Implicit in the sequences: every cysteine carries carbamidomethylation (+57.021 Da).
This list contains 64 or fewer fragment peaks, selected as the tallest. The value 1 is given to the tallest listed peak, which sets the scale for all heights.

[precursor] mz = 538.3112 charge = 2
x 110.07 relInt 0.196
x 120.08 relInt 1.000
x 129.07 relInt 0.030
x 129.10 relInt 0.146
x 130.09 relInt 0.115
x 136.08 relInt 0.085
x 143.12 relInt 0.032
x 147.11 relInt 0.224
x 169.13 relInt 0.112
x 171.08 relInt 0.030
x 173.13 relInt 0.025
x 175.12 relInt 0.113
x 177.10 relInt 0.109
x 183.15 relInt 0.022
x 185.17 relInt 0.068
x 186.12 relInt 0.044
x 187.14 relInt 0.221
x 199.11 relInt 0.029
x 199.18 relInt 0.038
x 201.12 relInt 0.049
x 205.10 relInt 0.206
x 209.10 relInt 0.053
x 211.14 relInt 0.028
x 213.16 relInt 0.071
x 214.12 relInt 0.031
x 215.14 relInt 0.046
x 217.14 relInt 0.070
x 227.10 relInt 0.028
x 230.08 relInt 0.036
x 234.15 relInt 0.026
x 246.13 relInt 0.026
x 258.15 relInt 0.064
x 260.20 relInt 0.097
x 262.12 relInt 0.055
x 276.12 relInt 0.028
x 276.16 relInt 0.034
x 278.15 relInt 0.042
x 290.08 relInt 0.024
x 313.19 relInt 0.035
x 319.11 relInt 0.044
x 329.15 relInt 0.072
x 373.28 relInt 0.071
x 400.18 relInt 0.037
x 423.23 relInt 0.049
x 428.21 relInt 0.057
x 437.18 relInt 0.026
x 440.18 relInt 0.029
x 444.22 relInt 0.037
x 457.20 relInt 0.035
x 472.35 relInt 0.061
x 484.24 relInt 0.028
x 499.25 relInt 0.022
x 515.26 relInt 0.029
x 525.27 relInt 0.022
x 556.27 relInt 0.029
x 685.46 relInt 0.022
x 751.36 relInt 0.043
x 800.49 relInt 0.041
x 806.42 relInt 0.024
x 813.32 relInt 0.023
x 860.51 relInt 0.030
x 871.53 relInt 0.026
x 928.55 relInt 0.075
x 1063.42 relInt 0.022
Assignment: FGADNVVIIK
How sure: 99%
Calculated mass: 1074.6073 Da
Precursor error: +0.5 ppm
Bond coverage: 8 of 9
Ion assignments:
  120.08 immonium F
  129.07 int(GA)
  129.10 y1-H2O
  130.09 y1-NH3
  147.11 y1
  177.10 a2
  185.17 int(VI-CO)
  186.12 int(NV-CO)
  205.10 b2
  213.16 int(VI)
  214.12 int(NV)
  230.08 int(DN)
  260.20 y2
  313.19 int(NVV)
  329.15 int(DNV)
  373.28 y3
  400.18 int(ADNV)
  428.21 int(DNVV)
  472.35 y4
  685.46 y6
  800.49 y7
  871.53 y8
  928.55 y9

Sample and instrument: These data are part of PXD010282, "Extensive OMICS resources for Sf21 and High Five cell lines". The study covers Spodoptera frugiperda and Trichoplusia ni. Experimental condition: strain: Sf21; material: cells; extract: tryptic peptides, high pH reversed-phase prefractionated; method: MaxQuant Andromeda peak list, HCD FTMS. The protease used was trypsin. Fragment peaks have been charge-reduced to 1+ wherever their charge could be determined.